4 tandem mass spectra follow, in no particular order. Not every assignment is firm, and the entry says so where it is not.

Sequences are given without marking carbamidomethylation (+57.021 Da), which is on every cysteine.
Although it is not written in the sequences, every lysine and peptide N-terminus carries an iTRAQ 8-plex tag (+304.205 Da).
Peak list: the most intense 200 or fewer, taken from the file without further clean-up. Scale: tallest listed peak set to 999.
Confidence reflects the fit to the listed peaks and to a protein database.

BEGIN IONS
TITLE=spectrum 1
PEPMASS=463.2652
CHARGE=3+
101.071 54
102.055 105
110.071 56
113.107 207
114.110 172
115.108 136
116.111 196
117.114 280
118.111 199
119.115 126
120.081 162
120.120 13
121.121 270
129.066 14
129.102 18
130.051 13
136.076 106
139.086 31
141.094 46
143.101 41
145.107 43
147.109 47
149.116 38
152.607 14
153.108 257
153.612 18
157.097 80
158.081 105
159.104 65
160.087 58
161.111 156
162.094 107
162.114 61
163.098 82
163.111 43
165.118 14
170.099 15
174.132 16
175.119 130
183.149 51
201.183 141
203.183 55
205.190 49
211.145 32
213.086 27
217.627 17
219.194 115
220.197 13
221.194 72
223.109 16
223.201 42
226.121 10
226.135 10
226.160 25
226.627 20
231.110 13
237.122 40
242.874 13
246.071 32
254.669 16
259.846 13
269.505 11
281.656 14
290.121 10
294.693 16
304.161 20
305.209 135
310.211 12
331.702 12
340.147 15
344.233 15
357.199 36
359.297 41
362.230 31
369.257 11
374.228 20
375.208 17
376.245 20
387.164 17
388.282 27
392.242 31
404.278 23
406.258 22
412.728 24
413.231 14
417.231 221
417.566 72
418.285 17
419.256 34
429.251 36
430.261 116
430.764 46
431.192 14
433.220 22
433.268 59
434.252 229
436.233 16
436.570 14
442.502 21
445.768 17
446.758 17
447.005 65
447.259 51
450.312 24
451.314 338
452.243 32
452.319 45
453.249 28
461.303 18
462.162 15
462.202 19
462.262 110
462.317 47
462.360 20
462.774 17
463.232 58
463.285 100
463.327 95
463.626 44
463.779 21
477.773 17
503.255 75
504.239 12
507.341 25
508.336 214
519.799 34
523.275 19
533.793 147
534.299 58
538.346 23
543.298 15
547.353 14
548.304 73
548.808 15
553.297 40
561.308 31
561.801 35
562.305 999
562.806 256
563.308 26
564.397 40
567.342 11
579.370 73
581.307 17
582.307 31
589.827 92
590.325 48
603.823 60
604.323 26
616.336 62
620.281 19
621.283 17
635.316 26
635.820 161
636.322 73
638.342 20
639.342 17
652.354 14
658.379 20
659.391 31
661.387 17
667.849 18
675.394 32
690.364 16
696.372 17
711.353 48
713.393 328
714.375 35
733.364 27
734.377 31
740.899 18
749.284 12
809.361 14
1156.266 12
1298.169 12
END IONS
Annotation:
- y1 +R, 175.119
- y4 +VND, 503.255
- y5 +L, 616.336
- y6 +P, 713.393
- y6²⁺, 357.199
- y8²⁺ +QI, 477.773
- b1 +Q[Deamidated], 434.252
- b2 +Q, 562.305
- b3 +I, 675.394
- y3-NH3, 387.164
- y6-NH3, 696.372
- b3-NH3, 658.379
- a1, 406.258
- int. PLV, 310.211
- immonium Q, 101.071
- cleaved tag, 305.209
- reporter, 113.107
- reporter, 114.110
- reporter, 115.108
- reporter, 116.111
- reporter, 117.114
- reporter, 118.111
- reporter, 119.115
- reporter, 120.120
- reporter, 121.121
- b2+i, 563.308
What it could be:
#1 Q[Deamidated]QIPLVNDR (prob. 45%)
#2 QQ[Deamidated]IPLVNDR (prob. 30%)
#3 another sequence or form (prob. 25%)
Same sequence; the site is what is uncertain.
Precursor neutral mass: 1386.774 Da

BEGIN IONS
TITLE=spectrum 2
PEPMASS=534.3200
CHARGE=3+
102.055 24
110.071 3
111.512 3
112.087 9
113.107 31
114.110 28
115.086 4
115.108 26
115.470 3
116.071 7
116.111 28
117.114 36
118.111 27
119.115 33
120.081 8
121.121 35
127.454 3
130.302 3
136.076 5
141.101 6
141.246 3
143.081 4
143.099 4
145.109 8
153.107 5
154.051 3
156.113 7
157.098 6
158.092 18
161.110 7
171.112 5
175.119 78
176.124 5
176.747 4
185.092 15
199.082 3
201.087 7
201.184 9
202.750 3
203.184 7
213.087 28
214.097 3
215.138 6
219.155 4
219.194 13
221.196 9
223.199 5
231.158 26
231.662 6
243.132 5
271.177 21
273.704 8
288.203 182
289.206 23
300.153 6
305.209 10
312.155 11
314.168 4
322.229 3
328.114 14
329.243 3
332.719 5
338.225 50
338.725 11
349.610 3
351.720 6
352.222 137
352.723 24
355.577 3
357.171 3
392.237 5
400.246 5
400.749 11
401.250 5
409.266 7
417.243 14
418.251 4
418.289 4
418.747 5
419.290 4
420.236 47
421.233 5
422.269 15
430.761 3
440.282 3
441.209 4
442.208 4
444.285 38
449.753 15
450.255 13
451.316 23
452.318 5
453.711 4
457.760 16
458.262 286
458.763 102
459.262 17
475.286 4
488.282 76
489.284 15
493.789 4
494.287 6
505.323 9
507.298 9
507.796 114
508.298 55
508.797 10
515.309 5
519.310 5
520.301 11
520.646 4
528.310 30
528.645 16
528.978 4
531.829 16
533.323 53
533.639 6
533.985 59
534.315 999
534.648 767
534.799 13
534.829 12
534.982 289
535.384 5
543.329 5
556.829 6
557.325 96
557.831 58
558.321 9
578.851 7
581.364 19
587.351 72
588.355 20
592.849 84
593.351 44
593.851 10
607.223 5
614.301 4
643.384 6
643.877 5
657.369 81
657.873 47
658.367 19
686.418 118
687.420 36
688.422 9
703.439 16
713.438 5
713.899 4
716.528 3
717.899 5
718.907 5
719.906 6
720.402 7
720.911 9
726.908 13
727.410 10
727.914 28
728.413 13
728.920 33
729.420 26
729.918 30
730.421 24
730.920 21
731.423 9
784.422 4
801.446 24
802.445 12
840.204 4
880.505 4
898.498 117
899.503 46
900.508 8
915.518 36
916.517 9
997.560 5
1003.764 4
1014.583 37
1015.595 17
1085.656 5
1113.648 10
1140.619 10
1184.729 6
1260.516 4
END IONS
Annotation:
- y1 +R, 175.119
- y2 +L, 288.203
- y3 +Q[Deamidated], 417.243
- y4 +A, 488.282
- y5 +V, 587.351
- y6 +V, 686.418
- y7 +D, 801.446
- y8 +P, 898.498
- y8²⁺, 449.753
- y10 +LE, 1140.619
- b1²⁺ +R, 231.158
- b3 +LE, 703.439
- b3²⁺, 352.222
- b4²⁺ +P, 400.749
- b5 +D, 915.518
- b5²⁺, 458.262
- b6 +V, 1014.583
- b6²⁺, 507.796
- b7 +V, 1113.648
- b7²⁺, 557.325
- b8²⁺ +A, 592.849
- b9²⁺ +Q[Deamidated], 657.369
- y1-NH3, 158.092
- y2-NH3, 271.177
- y7-NH3, 784.422
- b4-NH3²⁺, 392.237
- b6-NH3, 997.560
- a7, 1085.656
- parent-H2O³⁺, 528.310
- parent³⁺, 534.315
- int. VA, 171.112
- int. PD-CO, 185.092
- int. AQ[Deamidated], 201.087
- int. PD, 213.087
- int. LE-CO, 215.138
- int. LE, 243.132
- int. VAQ[Deamidated], 300.153
- int. PDV, 312.155
- int. DVV, 314.168
- immonium E, 102.055
- immonium R-NH3, 112.087
- cleaved tag, 305.209
- reporter, 113.107
- reporter, 114.110
- reporter, 115.108
- reporter, 116.111
- reporter, 117.114
- reporter, 118.111
- reporter, 119.115
- reporter, 121.121
- y1+i, 176.124
- b1²⁺+i, 231.662
- y2+i, 289.206
- b3²⁺+i, 352.723
- b4²⁺+i, 401.250
- y8²⁺+i, 450.255
- b5²⁺+i, 458.763
- b5²⁺+2i, 459.262
- y4+i, 489.284
- b6²⁺+i, 508.298
- b6²⁺+2i, 508.797
- parent-H2O³⁺+i, 528.645
- parent-H2O³⁺+2i, 528.978
- parent³⁺+i, 534.648
- parent³⁺+2i, 534.982
- b7²⁺+i, 557.831
- y5+i, 588.355
- b8²⁺+i, 593.351
- b8²⁺+2i, 593.851
- b9²⁺+i, 657.873
- y6+i, 687.420
- y6+2i, 688.422
- y7+i, 802.445
- y8+i, 899.503
- y8+2i, 900.508
- b5+i, 916.517
- b6+i, 1015.595
What it could be:
#1 RLEPDVVAQ[Deamidated]LR (prob. 99%)
Modifications: deamidation on Q9
Monoisotopic mass: 1599.9251 Da
Mass error: +8.1 ppm
Share of listed intensity explained: 82%
Precursor neutral mass: 1599.938 Da

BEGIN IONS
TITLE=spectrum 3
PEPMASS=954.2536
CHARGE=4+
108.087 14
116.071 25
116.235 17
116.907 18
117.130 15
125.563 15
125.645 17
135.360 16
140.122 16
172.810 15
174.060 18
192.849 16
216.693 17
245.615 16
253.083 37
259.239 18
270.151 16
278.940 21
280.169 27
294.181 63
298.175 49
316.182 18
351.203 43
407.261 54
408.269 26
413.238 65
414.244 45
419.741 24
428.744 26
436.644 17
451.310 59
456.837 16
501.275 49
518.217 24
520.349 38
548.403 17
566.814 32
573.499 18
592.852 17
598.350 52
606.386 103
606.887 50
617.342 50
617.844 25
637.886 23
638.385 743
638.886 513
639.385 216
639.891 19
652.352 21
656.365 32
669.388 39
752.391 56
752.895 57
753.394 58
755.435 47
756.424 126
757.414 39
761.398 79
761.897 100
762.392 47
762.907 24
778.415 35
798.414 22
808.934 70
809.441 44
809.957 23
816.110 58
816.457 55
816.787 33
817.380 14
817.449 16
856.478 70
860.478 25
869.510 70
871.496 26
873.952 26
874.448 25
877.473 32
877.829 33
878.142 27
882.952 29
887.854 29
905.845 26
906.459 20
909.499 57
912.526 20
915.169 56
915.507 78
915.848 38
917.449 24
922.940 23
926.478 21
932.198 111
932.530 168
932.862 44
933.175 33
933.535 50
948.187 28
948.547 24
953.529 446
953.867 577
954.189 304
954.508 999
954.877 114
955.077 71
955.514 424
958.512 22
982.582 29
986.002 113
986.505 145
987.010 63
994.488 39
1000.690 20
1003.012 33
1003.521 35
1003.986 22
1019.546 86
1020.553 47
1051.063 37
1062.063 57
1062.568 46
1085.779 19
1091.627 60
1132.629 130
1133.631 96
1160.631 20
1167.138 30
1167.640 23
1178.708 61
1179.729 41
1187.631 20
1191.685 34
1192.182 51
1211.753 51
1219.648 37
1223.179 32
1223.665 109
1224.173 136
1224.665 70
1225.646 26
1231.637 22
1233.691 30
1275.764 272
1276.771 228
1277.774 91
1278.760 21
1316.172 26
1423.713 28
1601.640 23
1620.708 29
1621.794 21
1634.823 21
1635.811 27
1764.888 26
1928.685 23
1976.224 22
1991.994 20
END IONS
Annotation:
- y1 +K, 451.310
- y2 +M[Oxidation], 598.350
- y3 +A, 669.388
- y4 +S, 756.424
- y5 +I, 869.510
- y6 +L, 982.582
- y8 +PV, 1178.708
- y9 +P, 1275.764
- y9²⁺, 638.385
- b3 +GFF, 656.365
- b4 +V, 755.435
- b5 +T, 856.478
- b6 +Y, 1019.546
- b7 +L, 1132.629
- b8 +T, 1233.691
- b13, 1764.888
- y3-NH3, 652.352
- y9-CH4SO, 1211.753
- y9-CH4SO²⁺, 606.386
- int. VPP, 294.181
- int. PPVL, 407.261
- int. PPVLI, 520.349
- y9-CH4SO²⁺+i, 606.887
- y9²⁺+i, 638.886
- y9²⁺+2i, 639.385
- y9²⁺+3i, 639.891
- b6+i, 1020.553
- b7+i, 1133.631
- y9+i, 1276.771
- y9+2i, 1277.774
What it could be:
#1 GFFVTYLTSN[Deamidated]SLESTAEEASVPPVLISAM[Oxidation]K (prob. 85%)
#2 GFFVTYLTSNSLESTAEEASVPPVLISAM[Oxidation]K via the M+1 peak (prob. 5%)
A deamidated peptide is hard to tell from a heavier isotope of the unmodified one.
Modifications: deamidation on N10 and oxidation on M29
Monoisotopic mass: 3812.9895 Da
Mass error: -1.1 ppm
Share of listed intensity explained: 32%
Precursor neutral mass: 3812.985 Da

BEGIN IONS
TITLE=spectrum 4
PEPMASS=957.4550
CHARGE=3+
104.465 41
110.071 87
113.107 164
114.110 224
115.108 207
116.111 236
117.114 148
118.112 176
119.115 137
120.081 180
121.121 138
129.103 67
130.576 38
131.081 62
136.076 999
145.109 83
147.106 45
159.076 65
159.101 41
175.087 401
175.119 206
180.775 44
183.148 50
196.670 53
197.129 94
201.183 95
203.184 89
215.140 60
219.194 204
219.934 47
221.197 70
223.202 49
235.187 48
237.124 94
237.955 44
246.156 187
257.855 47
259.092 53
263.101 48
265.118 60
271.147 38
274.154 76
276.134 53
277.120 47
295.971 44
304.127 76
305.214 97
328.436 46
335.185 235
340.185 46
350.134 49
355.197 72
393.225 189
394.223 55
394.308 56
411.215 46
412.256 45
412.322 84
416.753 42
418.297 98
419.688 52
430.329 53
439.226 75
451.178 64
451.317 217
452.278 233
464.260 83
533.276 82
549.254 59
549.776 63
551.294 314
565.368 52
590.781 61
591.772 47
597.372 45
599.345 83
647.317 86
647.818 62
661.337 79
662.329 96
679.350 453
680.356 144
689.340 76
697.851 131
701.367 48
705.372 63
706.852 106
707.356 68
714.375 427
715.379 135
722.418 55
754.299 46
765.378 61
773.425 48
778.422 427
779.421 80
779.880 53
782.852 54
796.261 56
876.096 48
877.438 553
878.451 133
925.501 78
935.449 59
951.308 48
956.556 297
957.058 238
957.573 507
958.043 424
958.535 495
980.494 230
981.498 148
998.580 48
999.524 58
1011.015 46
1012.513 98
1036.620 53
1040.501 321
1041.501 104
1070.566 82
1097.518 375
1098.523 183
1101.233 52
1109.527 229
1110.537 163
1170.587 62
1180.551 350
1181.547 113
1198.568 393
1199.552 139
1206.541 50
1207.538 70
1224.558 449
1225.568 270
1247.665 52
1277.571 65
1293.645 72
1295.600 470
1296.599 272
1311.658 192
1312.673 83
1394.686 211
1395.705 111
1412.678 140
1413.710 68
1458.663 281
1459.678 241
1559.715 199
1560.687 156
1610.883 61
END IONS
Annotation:
- y1 +R, 175.119
- y2 +A, 246.156
- y3 +F, 393.225
- y4 +A, 464.260
- y5 +S, 551.294
- y6 +Q, 679.350
- y6²⁺, 340.185
- y7 +V, 778.422
- y8 +W[Oxidation], 980.494
- y9 +E, 1109.527
- y10 +D, 1224.558
- y11 +A, 1295.600
- y12 +Y, 1458.663
- y13 +T, 1559.715
- b1 +F, 452.278
- b2 +F, 599.345
- b3 +D, 714.375
- b4 +Y, 877.438
- b5 +Y, 1040.501
- b6 +G, 1097.518
- b7 +T, 1198.568
- b8 +L, 1311.658
- y5-H2O, 533.276
- y6-H2O, 661.337
- y6-NH3, 662.329
- y10-H2O, 1206.541
- y10-NH3, 1207.538
- y11-H2O, 1277.571
- b7-H2O, 1180.551
- b8-H2O, 1293.645
- b9-H2O, 1394.686
- a5, 1012.513
- int. GT-CO, 131.081
- int. GT, 159.076
- int. TL-H2O, 197.129
- int. TL, 215.140
- int. TY-CO, 237.124
- int. FD, 263.101
- int. TY, 265.118
- int. YAD, 350.134
- int. TYAD, 451.178
- immonium Y, 136.076
- cleaved tag, 305.214
- reporter, 113.107
- reporter, 114.110
- reporter, 115.108
- reporter, 116.111
- reporter, 117.114
- reporter, 118.112
- reporter, 119.115
- reporter, 121.121
- y6+i, 680.356
- b3+i, 715.379
- y7+i, 779.421
- y8+i, 981.498
- b5+i, 1041.501
- b6+i, 1098.523
- y9+i, 1110.537
- b7-H2O+i, 1181.547
- y10+i, 1225.568
- y11+i, 1296.599
- y12+i, 1459.678
What it could be:
#1 FFDYYGTLTYADEW[Oxidation]VQSAFAR (prob. 90%)
Modifications: oxidation on W14
Monoisotopic mass: 2869.3542 Da
Mass error: -3.8 ppm
Share of listed intensity explained: 60%
Precursor neutral mass: 2869.343 Da

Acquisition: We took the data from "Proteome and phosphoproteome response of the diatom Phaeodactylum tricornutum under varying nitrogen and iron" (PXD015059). The sample is from Phaeodactylum tricornutum. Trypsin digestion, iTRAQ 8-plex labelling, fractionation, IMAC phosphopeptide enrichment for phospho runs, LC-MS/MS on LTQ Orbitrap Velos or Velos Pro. Digestion protease: trypsin. Measured on LTQ Orbitrap Velos.